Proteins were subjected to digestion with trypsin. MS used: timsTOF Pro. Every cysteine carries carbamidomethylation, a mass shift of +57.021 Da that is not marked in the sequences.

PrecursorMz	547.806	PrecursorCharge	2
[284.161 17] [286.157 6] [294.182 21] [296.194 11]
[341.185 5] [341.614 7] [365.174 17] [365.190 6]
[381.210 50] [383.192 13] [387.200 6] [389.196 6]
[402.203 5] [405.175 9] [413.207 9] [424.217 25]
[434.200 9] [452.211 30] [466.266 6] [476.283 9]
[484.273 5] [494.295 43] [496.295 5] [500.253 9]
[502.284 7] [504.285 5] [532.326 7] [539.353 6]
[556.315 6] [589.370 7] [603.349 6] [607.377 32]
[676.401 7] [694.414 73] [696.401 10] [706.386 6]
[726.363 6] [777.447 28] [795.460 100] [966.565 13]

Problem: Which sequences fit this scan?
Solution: EGITSILSFK [0.99]

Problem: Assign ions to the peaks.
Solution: [(294.182, "y2"), (381.210, "y3"), (383.192, "b4-18"), (476.283, "y4-18"), (494.295, "y4"), (589.370, "y5-18"), (607.377, "y5"), (676.401, "y6-18"), (694.414, "y6"), (696.401, "b7-18"), (777.447, "y7-18"), (795.460, "y7")]

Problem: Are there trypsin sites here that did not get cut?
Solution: No, none.

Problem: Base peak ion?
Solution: Ion y7 is the peak at m/z 795.460: the last 7 residues (TSILSFK), charge 1+.